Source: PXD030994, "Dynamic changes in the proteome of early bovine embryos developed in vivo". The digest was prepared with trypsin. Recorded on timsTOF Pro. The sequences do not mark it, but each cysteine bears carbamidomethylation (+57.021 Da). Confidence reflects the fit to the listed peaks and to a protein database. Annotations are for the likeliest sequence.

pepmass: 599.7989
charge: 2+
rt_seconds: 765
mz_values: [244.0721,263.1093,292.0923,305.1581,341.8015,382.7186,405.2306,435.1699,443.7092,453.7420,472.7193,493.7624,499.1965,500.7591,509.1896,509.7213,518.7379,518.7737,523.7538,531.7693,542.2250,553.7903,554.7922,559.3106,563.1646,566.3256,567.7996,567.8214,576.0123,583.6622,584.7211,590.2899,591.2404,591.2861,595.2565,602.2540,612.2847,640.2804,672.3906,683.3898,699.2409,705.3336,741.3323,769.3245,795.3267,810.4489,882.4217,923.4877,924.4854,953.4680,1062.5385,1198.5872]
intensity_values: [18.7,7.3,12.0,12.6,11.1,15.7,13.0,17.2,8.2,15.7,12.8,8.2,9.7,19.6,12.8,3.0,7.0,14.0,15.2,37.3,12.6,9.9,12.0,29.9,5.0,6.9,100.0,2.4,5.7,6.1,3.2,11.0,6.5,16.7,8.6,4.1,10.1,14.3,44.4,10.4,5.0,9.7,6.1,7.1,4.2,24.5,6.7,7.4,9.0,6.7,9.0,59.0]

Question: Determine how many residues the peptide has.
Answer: Peptide length = 10 residues.

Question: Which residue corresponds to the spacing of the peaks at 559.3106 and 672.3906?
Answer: A residue mass of 113.0841, that of leucine or isoleucine (L/I), matches the observed gap of 113.0800.

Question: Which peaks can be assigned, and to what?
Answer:
m/z 559.31: y5
m/z 672.39: y6 +L
m/z 405.23: y7 2+ +H
m/z 923.49: y8 +N
m/z 640.28: b5
m/z 769.32: b6 +E
m/z 882.42: b7 +L
m/z 953.47: b8 +A
m/z 453.74: y8-NH3 2+
m/z 509.19: b4-H2O
m/z 612.28: a5
m/z 567.80: p-CH4SO 2+
m/z 591.29: p-NH3 2+
m/z 1198.59: p

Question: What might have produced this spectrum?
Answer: M[+15.9949]QNHLELAAR
Confidence in the match: 99%

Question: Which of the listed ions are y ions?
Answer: y5, y6, y7 and y8.

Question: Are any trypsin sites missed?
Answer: No, none.

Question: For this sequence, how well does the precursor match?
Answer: The m/z calculates to 599.8035, so the error is -7.7 ppm.